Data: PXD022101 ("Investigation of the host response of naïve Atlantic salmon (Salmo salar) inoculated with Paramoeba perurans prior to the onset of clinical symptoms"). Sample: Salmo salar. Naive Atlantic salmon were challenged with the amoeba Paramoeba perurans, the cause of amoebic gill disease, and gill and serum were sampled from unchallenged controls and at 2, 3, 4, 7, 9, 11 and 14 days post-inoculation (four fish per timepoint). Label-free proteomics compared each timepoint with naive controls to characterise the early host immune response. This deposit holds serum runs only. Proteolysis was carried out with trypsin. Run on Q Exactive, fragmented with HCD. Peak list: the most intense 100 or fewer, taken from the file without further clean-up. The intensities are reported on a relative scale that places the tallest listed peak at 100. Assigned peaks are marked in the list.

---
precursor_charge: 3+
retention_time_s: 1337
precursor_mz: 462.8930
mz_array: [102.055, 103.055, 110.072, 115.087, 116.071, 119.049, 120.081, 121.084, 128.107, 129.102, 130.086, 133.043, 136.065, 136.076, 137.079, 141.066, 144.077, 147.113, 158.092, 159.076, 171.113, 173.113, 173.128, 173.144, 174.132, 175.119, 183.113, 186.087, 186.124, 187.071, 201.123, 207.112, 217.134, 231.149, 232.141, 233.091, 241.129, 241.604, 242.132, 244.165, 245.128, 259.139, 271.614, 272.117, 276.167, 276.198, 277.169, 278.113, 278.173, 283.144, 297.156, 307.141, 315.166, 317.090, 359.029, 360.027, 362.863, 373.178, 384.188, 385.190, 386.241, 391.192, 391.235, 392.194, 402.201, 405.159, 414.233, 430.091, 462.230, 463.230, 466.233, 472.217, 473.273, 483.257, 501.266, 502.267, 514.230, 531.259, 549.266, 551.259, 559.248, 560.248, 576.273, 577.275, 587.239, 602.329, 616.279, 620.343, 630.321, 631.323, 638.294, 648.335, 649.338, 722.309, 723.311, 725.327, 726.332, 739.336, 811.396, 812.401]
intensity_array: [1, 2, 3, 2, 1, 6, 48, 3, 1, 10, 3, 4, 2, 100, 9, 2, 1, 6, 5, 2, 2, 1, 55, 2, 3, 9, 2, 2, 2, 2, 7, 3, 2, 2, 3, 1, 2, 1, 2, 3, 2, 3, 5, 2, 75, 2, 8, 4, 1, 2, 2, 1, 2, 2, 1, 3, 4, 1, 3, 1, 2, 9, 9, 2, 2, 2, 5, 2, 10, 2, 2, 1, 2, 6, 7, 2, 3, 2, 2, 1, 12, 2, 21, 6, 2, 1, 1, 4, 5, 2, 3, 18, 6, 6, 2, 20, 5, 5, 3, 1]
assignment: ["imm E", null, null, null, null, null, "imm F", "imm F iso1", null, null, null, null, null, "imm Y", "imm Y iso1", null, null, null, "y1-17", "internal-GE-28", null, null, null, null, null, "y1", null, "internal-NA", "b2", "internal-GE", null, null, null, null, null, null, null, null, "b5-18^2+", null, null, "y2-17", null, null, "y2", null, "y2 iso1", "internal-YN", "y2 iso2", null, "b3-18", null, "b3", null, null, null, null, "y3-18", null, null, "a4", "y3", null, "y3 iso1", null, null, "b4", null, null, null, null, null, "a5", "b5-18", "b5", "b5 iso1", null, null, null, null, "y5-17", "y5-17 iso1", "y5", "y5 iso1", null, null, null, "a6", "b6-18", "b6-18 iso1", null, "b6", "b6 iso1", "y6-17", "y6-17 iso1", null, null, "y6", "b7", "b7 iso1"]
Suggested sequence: KGEVSFYNADTR (prob. 99%)
Modifications: none; Chemical formula: C60H91N17O21; Theoretical neutral mass: 1385.6575 Da; Mass error: -0.3 ppm; Explained intensity: 64%; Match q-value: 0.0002; Taxon: Salmo salar; Measured neutral mass: 1385.657 Da